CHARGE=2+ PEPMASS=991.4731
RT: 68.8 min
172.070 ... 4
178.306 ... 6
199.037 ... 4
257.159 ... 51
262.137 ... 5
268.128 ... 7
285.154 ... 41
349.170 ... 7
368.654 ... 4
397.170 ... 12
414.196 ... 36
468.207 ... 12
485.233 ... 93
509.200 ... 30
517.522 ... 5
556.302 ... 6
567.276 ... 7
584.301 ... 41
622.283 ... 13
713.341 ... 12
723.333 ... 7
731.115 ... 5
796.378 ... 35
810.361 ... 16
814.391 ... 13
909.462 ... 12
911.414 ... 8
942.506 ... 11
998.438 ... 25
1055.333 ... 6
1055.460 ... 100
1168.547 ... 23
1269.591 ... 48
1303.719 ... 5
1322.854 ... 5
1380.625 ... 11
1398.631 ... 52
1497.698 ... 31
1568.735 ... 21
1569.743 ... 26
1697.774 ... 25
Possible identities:
* [Carbamidomethyl]-NLEAVETLGSTSTIC[Carbamidomethyl]SDK (confidence 70%)
Peak identities: 262.137 -> y2; 349.170 -> y3; 509.200 -> y4; 622.283 -> y5; 723.333 -> y6; 810.361 -> y7; 911.414 -> y8; 998.438 -> y9; 1055.460 -> y10; 1168.547 -> y11; 1269.591 -> y12; 1398.631 -> y13; 1497.698 -> y14; 1568.735 -> y15; 1697.774 -> y16; 172.070 -> b1; 285.154 -> b2; 414.196 -> b3; 485.233 -> b4; 584.301 -> b5; 713.341 -> b6; 814.391 -> b7; 1380.625 -> y13-H2O; 268.128 -> b2-NH3; 397.170 -> b3-NH3; 468.207 -> b4-NH3; 567.276 -> b5-NH3; 796.378 -> b7-H2O; 909.462 -> b8-H2O; 257.159 -> a2; 556.302 -> a5; 1569.743 -> y15 13C

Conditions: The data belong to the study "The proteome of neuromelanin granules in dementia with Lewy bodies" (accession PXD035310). The sample originates from Homo sapiens. The enzyme used for digestion was trypsin. Run on Orbitrap Fusion Lumos, fragmented with HCD.